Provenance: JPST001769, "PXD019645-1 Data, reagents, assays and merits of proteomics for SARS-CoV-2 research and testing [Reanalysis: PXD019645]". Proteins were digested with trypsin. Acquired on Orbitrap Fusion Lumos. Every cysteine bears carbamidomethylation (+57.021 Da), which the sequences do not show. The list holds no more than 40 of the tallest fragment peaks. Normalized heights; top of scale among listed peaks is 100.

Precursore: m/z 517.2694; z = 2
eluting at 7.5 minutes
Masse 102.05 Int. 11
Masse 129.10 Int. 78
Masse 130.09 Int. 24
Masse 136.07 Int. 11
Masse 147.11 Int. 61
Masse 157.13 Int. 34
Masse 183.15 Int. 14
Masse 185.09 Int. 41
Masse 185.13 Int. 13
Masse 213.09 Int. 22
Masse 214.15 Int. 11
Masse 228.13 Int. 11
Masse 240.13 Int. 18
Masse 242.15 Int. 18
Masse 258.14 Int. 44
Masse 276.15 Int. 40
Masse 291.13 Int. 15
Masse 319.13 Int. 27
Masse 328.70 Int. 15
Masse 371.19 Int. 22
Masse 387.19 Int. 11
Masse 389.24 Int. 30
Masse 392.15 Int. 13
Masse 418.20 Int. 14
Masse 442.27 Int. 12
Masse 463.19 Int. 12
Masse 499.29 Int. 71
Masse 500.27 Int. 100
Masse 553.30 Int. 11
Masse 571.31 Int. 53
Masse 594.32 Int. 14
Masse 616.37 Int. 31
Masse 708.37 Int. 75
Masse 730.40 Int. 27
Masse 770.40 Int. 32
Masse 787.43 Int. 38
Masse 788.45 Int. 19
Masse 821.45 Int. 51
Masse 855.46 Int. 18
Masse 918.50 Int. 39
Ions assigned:
147.11	y(1)
594.32	y(5)
708.37	y(6)
821.45	y(7)
918.50	y(8)
213.09	b(2)
129.10	y(1)-H2O
130.09	y(1)-NH3
185.09	a(2)
392.15	int NNY
463.19	int NNYA
136.07	Imm-Y
Assignment: DPLNNYAVK
Probability: 99%
Mods: none
Monoisotopic mass: 1032.5240 Da
Precursor error: +0.2 ppm
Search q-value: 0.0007
Order taken from the database: N5-V8